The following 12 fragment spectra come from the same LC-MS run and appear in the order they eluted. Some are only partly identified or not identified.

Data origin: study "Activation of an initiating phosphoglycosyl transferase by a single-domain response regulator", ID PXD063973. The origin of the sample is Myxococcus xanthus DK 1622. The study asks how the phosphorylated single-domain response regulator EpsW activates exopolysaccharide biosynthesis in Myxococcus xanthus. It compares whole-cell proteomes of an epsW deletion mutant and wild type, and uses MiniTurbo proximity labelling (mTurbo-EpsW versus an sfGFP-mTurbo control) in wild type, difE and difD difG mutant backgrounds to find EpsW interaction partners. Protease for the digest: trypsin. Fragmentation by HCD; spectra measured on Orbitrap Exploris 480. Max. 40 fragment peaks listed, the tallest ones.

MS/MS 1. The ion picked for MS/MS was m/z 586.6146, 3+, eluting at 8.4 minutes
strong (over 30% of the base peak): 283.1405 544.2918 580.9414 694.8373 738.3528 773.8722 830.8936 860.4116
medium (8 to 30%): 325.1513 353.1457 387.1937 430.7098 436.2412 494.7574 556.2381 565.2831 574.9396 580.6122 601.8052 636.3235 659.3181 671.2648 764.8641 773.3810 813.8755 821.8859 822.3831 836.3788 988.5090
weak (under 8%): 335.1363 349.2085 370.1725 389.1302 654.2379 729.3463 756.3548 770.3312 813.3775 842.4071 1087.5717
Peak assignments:
ion	m/z
y13^2+	729.35
y14^2+	764.86
y14-NH3^2+	756.35
b3-H2O	283.14
parent-H2O^3+	580.61
parent-NH3^3+	580.94
Sequences that fit:
1. QTAEFPGGPPENFNPR [50%]

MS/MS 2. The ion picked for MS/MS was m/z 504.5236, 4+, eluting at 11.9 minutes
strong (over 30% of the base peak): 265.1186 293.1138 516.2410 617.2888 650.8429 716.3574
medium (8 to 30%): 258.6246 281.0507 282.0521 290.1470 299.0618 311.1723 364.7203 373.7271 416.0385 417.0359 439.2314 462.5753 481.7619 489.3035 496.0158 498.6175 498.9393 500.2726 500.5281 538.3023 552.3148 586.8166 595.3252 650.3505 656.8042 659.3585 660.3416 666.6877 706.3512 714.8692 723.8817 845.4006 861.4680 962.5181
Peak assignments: no ion series assigned
Sequences that fit: unassigned

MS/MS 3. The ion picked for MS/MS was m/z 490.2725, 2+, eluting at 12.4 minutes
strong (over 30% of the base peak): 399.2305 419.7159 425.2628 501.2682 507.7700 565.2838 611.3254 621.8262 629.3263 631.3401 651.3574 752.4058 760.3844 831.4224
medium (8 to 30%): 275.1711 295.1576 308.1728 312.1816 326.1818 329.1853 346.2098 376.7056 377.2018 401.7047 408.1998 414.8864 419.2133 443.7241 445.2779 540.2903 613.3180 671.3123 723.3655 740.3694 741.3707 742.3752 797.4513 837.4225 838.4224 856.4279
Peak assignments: no ion series assigned
Sequences that fit: no reliable match

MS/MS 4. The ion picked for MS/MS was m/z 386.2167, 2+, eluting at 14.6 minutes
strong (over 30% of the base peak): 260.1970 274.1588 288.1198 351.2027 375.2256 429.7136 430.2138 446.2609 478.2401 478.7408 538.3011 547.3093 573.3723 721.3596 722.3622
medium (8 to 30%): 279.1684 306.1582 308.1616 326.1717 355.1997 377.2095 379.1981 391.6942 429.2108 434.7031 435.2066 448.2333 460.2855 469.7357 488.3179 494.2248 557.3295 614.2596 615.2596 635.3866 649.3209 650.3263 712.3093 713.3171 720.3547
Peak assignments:
ion	m/z
y2	260.20
y3	375.23
y4	446.26
b3	326.17
b3-H2O	308.16
b4-H2O	379.20
b5-H2O	494.22
parent-H2O^2+	377.21
Sequences that fit:
1. DLPADLK [25%]

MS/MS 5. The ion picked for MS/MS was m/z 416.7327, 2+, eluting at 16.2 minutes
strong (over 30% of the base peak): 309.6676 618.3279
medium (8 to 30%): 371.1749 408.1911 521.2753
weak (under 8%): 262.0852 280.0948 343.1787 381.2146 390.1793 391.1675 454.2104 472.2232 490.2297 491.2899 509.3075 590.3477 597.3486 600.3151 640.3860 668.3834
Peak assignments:
ion	m/z
y3	408.19
y4	521.28
y5	618.33
y5^2+	309.67
y3-H2O	390.18
y3-NH3	391.17
y5-H2O	600.32
internal C[Carbamidomethyl]T	262.09
internal PLC[Carbamidomethyl]	371.17
internal PLC[Carbamidomethyl]T	472.22
Sequences that fit:
1. TLPLC[Carbamidomethyl]TK [80%]

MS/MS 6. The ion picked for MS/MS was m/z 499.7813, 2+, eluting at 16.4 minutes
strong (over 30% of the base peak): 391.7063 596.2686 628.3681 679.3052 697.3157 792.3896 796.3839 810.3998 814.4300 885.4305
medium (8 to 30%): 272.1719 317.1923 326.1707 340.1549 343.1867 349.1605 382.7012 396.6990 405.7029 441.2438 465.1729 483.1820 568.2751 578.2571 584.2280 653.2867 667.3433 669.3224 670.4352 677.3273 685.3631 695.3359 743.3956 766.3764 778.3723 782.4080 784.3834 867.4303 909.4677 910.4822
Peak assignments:
ion	m/z
y6	628.37
y7	743.40
y8	814.43
y9-NH3	910.48
Sequences that fit:
1. ALADPEVVGK [75%]

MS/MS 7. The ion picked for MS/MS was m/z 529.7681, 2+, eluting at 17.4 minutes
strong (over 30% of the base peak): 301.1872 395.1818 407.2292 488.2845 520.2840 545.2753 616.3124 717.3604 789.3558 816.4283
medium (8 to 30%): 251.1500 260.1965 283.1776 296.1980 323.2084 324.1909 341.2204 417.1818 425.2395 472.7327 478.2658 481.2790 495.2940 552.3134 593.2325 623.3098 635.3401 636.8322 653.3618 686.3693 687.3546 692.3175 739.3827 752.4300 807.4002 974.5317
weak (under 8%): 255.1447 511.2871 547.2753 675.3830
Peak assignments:
ion	m/z
y4	593.23
y6	789.36
y6^2+	395.18
Sequences that fit:
1. LGVPVEEC[Carbamidomethyl]R [45%]
Probable co-eluting peptide: QLVTAPM[Oxidation]PGK, 2+, precursor 529.29. Ions: y3 301.19, b3 341.22, y5 545.28, y6 616.31, y7 717.36, y8 816.43

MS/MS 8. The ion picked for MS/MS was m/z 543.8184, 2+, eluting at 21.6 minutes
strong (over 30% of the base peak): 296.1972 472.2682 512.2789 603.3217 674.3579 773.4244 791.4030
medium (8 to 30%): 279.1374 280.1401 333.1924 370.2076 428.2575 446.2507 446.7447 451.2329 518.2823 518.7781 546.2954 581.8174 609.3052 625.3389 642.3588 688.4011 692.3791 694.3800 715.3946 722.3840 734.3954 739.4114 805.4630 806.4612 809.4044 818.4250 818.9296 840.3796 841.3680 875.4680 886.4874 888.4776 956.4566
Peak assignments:
ion	m/z
y6	546.30
y7	603.32
y8	674.36
y9	773.42
b3-H2O	296.20
b9-H2O	694.38
Sequences that fit:
1. LSLVAGGGGLSR [90%]
Mods: none
Cleavages seen: 4 of 11

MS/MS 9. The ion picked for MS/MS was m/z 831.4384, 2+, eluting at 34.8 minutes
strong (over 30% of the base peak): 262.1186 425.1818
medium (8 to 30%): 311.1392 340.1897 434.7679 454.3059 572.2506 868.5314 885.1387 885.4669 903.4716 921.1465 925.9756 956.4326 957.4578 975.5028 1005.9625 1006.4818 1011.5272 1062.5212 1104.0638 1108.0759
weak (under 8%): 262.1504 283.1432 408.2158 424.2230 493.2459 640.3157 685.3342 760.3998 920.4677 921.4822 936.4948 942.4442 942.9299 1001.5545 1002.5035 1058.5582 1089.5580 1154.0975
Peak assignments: no ion series assigned
Sequences that fit: none found

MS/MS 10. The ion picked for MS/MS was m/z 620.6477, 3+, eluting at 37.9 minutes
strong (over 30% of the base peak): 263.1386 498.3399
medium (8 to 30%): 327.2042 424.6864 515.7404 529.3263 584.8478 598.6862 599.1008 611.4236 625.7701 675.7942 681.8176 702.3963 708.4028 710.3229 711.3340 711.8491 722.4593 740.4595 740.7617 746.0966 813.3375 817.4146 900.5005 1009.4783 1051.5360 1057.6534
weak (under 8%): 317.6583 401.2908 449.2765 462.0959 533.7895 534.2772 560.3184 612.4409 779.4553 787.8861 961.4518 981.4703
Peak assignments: no ion series assigned
Sequences that fit: none found

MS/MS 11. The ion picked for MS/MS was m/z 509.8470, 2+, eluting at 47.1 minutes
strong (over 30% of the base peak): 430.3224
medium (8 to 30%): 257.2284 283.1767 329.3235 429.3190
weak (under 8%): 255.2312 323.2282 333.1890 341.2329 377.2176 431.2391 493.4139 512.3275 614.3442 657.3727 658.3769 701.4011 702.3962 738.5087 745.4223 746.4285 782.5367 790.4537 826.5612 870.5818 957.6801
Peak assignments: no ion series assigned
Sequences that fit: no peptide assigned

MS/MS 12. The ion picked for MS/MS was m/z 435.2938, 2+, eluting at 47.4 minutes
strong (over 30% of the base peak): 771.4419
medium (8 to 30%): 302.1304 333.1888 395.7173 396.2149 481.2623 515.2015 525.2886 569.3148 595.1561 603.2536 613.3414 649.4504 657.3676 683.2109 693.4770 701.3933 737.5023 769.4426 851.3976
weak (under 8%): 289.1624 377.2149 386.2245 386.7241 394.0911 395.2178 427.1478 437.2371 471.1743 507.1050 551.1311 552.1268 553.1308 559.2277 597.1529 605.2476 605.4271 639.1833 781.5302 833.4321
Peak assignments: no ion series assigned
Sequences that fit: no confident match